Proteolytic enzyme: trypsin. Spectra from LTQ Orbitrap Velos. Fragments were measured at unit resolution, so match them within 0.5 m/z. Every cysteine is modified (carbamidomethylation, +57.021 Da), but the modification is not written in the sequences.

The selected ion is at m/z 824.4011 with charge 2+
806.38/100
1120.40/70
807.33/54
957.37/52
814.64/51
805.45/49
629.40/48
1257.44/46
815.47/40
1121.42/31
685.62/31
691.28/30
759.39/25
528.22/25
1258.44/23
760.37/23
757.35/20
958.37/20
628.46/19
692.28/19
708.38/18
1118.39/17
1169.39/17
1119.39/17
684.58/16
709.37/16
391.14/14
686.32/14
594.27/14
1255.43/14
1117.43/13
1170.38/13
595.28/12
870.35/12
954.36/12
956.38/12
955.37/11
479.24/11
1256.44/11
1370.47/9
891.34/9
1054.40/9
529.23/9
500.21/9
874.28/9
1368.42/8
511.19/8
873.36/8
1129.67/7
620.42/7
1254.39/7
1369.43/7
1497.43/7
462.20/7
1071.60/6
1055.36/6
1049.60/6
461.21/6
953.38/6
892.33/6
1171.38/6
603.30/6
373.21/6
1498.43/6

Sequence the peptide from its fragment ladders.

Precursor m/z = 824.4011, charge = 2+, neutral mass = 1646.788 Da.

y ladder from the C-terminus, baseline water + proton = 19.018:
y? 479.24: +460.22 = a gap of unknown composition
y? 594.27: +115.03 = D
y? 757.35: +163.08 = Y
y? 870.35: +113.00 = L/I
y? 957.37: +87.02 = S
y? 1120.40: +163.03 = Y
y? 1257.44: +137.04 = H
y? 1370.47: +113.03 = L/I
Last y ion to MH+: 277.32 = perhaps N + Y (order unknown)

b series from the N-terminal end, starting value H+ (1.007):
b? 391.14: +390.13 = a gap of unknown composition
b? 528.22: +137.08 = H
b? 691.28: +163.06 = Y
b? 891.34: +200.06 = perhaps A + E, or L/I + S, or T + V (order unknown)
b? 1054.40: +163.06 = Y
b? 1169.39: +114.99 = D
b? 1368.42: +199.03 = perhaps A + K/Q (order unknown)
b? 1497.43: +129.01 = E
From: last b ion; to: whole peptide (MH+ - H2O); difference: 132.35 = a gap of unknown composition

Result: [gap 277.32]LHYSLYD[gap 199.03]E[gap 132.35], incomplete where a mass is shown. Mass does not tell L from I, so L stands for either.

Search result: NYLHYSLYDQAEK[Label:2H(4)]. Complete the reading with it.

277.32 = NY (calculated 277.106)
199.03 = QA (calculated 199.096)
132.35 = K[Label:2H(4)] (calculated 132.120)
The peptide's calculated mass is 1646.788 Da.

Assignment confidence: 99%
Peaks accounted for: 373.21 = b3-H2O | 391.14 = b3 | 461.21 = y4-H2O | 462.20 = y4-NH3 | 479.24 = y4 | 500.21 = a4 | 511.19 = b4-NH3 | 528.22 = b4 | 529.23 = b4 iso1 | 594.27 = y5 | 620.42 = y10-H2O++ | 629.40 = y10++ | 685.62 = y11++ | 691.28 = b5 | 757.35 = y6 | 870.35 = y7 | 873.36 = b7-H2O | 874.28 = b7-NH3 | 891.34 = b7 | 892.33 = b7 iso1 | 957.37 = y8 | 958.37 = y8 iso1 | 1054.40 = b8 | 1055.36 = b8 iso1 | 1120.40 = y9 | 1121.42 = y9 iso1 | 1169.39 = b9 | 1170.38 = b9 iso1 | 1257.44 = y10 | 1258.44 = y10 iso1 | 1368.42 = b11 | 1369.43 = b11 iso1 | 1370.47 = y11 | 1497.43 = b12 | 1498.43 = b12 iso1